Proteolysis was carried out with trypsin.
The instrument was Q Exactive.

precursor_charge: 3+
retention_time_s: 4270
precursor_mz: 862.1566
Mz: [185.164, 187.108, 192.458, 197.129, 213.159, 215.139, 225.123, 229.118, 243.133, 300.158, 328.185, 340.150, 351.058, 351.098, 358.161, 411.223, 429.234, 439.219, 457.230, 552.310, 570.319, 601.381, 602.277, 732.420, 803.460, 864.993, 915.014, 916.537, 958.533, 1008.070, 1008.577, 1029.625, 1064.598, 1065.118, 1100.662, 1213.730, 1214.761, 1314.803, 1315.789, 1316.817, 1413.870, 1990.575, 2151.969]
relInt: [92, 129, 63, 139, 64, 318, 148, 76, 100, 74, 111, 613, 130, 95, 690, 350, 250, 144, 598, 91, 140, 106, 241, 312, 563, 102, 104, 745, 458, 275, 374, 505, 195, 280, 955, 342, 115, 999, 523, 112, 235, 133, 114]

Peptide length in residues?
24 residues.

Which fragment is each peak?
internal VI-CO (185.164), internal VS (187.108), internal VI (213.159), a2 (215.139), b2-H2O (225.123), internal LD (229.118), b2 (243.133), internal LDV (328.185), b3-H2O (340.150), b3 (358.161), a4 (429.234), b4-H2O (439.219), b4 (457.230), b5-H2O (552.310), b5 (570.319), y5 (601.381), y6 (732.420), y7 (803.460), y17²⁺ (915.014), y8 (916.537), y18²⁺ (958.533), y19²⁺ (1008.070), y19²⁺+i (1008.577), y9 (1029.625), y20²⁺ (1064.598), y10 (1100.662), y11 (1213.730), y12 (1314.803), y13 (1413.870)

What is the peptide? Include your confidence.
ELDVIVSTGEQVTIALLAMALNKR (high, 99%)